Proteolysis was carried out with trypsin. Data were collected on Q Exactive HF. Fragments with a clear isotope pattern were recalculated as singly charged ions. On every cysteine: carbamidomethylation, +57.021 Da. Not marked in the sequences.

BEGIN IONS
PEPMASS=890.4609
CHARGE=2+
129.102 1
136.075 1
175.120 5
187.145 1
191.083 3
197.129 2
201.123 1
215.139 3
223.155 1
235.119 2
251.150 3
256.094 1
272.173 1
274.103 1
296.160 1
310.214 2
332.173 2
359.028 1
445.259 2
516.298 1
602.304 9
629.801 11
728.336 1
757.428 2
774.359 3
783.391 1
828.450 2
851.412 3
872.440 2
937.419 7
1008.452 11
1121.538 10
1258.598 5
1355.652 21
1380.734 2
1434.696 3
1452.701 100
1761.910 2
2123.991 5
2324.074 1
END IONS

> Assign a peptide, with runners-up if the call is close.
LTIPPHLAYGDQGAGGGR
Estimated confidence: 99%
Alternatives: none in contention

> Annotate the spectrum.
* 136.075 = immonium Y
* 175.120 = y1
* 187.145 = a2
* 197.129 = b2-H2O
* 215.139 = b2
* 223.155 = internal HL-CO
* 235.119 = internal PH
* 251.150 = internal HL
* 310.214 = b3-H2O
* 332.173 = internal PPH
* 445.259 = internal IPPH
* 516.298 = internal PPHLA
* 602.304 = y7
* 629.801 = y13++
* 774.359 = y9
* 783.391 = y16++
* 937.419 = y10
* 1008.452 = y11
* 1121.538 = y12
* 1258.598 = y13
* 1355.652 = y14
* 1434.696 = y15-H2O
* 1452.701 = y15

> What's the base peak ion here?
At m/z 1452.701: y15, corresponding to the last 15 residues (PPHLAYGDQGAGGGR), charge 1+.

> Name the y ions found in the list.
y1, y7, y9, y10, y11, y12, y13, y14, y15 and y16.

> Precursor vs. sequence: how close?
That is an error of +0.5 ppm, since the calculated m/z is 890.4605.